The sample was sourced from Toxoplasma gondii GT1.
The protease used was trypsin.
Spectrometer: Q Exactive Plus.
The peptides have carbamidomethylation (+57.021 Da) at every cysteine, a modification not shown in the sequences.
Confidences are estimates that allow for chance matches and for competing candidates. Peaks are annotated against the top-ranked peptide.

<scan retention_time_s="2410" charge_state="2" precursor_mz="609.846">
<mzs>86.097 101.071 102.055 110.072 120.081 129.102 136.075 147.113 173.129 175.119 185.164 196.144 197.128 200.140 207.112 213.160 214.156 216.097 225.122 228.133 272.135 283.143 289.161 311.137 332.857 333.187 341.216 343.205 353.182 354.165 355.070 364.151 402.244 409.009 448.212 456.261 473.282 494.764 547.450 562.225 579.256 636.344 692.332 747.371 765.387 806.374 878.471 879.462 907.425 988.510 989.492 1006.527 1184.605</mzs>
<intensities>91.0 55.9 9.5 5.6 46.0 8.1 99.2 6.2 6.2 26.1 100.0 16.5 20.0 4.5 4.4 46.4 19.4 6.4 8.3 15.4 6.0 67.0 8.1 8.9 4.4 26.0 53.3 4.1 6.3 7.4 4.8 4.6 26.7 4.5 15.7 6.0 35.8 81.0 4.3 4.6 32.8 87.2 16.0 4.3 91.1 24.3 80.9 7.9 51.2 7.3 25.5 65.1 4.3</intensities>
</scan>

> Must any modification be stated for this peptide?
No, none to report.

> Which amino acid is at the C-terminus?
Arginine, R.

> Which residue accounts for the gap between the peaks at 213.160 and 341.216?
The distance between the peaks is 128.056, which fits the residue mass of glutamine (Q), 128.059.

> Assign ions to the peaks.
175.119 y1, 289.161 y2, 402.244 y3, 473.282 y4, 636.344 y5, 765.387 y6, 878.471 y7, 1006.527 y8, 213.160 b2, 341.216 b3, 272.135 y2-NH3, 747.371 y6-H2O, 988.510 y8-H2O, 494.764 y8-H2O^2, 185.164 a2, 200.140 internal-VQ-CO, 228.133 internal-VQ, 364.151 internal-EYA, 86.097 Imm-L/I, 101.071 Imm-Q, 102.055 Imm-E, 136.075 Imm-Y

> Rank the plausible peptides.
LVQIEYALNR
Conf.: secure
Looks chimeric with: YFTNLMDASR, charge 2, m/z 609.28; its peaks: 311.137 b2, 333.187 y3, 448.212 y4, 579.256 y5, 806.374 y7, 907.425 y8